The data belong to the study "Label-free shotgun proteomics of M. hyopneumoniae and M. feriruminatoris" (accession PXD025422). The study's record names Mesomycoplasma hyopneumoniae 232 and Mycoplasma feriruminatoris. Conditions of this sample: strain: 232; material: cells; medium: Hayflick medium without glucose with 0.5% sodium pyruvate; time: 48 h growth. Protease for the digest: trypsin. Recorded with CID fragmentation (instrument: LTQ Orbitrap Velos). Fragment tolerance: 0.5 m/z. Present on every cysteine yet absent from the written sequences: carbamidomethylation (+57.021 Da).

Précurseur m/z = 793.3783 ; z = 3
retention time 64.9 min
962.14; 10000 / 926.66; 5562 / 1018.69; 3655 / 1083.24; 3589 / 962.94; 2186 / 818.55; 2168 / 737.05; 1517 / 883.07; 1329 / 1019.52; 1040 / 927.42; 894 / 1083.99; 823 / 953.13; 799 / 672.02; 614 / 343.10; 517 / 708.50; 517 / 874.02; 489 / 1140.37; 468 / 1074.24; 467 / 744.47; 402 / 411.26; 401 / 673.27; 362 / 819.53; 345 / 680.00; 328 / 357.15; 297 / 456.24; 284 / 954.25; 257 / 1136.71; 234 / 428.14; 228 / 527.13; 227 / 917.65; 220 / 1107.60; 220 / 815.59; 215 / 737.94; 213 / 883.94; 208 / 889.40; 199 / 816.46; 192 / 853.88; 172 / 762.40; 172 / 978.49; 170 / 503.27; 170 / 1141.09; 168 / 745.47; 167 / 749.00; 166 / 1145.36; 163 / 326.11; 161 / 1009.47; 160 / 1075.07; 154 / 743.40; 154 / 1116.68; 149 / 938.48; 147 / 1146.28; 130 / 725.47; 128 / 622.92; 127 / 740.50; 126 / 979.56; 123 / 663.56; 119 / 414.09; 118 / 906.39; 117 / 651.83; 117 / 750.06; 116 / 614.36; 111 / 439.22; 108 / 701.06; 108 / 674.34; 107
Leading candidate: VNEIASEYGGGGHEYAAGINLEK - very strong, 99%
Calculated mass: 2377.1186 Da
Bonds covered: 11 of 22
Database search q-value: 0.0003
Protein: Uncharacterized protein (mhp005, Q602E5)
Location: 279-301
Taxon: Mesomycoplasma hyopneumoniae
Observed mass: 2377.113 Da
Residues whose order the peaks leave open: V1-N2, G11-Y15, A17-K23
Matched peaks:
343.10 → b3
456.24 → b4
527.13 → b5
680.00 → y13^2
708.50 → y14^2
737.05 → y15^2
744.47 → y7
745.47 → y7 13C
815.59 → y8
818.55 → y16^2
883.07 → y17^2
926.66 → y18^2
962.14 → y19^2
1018.69 → y20^2
1083.24 → y21^2